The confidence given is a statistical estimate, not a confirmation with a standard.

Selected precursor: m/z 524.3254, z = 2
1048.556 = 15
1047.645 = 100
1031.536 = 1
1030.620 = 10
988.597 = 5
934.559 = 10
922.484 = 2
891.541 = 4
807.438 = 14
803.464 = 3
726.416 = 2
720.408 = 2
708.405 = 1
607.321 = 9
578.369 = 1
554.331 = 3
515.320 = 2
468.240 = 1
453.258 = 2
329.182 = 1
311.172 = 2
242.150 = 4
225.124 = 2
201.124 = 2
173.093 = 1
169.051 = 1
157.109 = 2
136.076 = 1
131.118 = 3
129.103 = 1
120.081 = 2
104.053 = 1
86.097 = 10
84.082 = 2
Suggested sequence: RPAQPPRLL
Estimated probability: 90%
PTMs: none | Chemical formula: C47H82N16O11 | Theoretical neutral mass: 1046.6349 Da | Error: +1.3 ppm | Matched intensity: 55% | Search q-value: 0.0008 | Taxon: Homo sapiens | Stretches of unproven order: P2-Q4, P5-R7
Matched peaks: precursor at 1047.65, imm. L/I at 86.10, y8 at 891.54, b7 at 803.46, precursor-18^2 at 515.32, b4 at 453.26, y5-17 at 578.37

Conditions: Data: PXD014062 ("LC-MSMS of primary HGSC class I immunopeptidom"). Sample organism: Homo sapiens. Tumor homogenized in CHAPS lysis buffer; MHC class I peptides immunoprecipitated with W6/32 antibody beads, dried; nano-LC C18 56-min gradient on Q Exactive HF, data-dependent top-20 MS/MS. Digestion enzyme: none used. Recorded on Q Exactive HF.